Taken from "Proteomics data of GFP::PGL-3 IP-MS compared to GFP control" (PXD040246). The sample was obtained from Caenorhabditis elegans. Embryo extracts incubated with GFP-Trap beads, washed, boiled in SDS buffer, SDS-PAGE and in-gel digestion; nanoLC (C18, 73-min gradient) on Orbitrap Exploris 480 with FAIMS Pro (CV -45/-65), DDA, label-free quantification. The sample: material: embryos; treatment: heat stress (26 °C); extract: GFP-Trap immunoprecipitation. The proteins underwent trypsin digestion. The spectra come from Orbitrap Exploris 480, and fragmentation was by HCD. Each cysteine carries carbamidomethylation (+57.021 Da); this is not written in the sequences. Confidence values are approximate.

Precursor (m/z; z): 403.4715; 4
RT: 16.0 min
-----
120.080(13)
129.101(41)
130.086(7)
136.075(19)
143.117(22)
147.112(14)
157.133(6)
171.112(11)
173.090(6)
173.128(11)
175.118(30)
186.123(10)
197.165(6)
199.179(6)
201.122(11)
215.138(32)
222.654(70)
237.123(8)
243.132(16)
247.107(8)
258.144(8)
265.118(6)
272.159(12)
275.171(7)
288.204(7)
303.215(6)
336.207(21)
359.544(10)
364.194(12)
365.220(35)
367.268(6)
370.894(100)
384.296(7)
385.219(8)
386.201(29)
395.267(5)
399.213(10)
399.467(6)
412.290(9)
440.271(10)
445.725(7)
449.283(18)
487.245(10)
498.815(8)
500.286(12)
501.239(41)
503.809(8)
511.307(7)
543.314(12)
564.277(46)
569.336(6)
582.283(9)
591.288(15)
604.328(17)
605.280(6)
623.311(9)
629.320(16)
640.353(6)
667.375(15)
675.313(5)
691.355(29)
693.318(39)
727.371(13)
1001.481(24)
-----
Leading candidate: KLGIEPT[Dehydrated]YSEAHKR 85%
Mods: dehydration on T7 | Precursor error: -0.5 ppm | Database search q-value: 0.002 | Residues the ladder does not order: K1-I4, E5-P6
Explained peaks:
mz,ion
175.118,y1
136.075,imm(Y)
243.132,y6+++
591.288,y10-H2O++
364.194,y6++
399.213,p-NH3++++
487.245,y8++
440.271,y3
412.290,b4
445.725,y7++
511.307,y4
384.296,a4
640.353,y5
399.467,p-NH3++++ M+1
303.215,y2
395.267,b4-NH3